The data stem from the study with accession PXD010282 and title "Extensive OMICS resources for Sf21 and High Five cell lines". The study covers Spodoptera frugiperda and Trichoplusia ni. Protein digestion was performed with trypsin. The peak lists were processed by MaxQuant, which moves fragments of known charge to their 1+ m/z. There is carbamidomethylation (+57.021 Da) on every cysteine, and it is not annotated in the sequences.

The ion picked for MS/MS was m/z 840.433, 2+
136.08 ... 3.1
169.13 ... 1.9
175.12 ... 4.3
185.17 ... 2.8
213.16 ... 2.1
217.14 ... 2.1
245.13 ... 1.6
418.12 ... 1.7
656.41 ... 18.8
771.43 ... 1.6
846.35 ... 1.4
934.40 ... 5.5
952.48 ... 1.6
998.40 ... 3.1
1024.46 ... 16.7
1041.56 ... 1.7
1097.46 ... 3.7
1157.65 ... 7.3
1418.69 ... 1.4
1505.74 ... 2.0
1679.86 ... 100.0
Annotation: 175.12 y1 +R | 656.41 y6 | 771.43 y7 +D | 1157.65 y10 +VMR | 245.13 b2 +LM | 1024.46 b8 | 1505.74 b13 | 1041.56 y9-NH3 | 1418.69 y12-NH3 | 217.14 a2 | 1679.86 precursor | 136.08 Y immonium
Putative peptide: LMYDVMRDPVTIAR (probable)
Mods: none
Theoretical neutral mass: 1678.8535 Da
Explained intensity: 87%
Protein match: LOW QUALITY PROTEIN: testis-expressed protein 2-like (LOC113492028, A0A7E5V9Z7)
Protein positions: 876-889
Species: Trichoplusia ni
Neutral mass: 1678.851 Da
Order not shown by the fragments: L1-M2, Y3-D4, V5-R7, P9-A13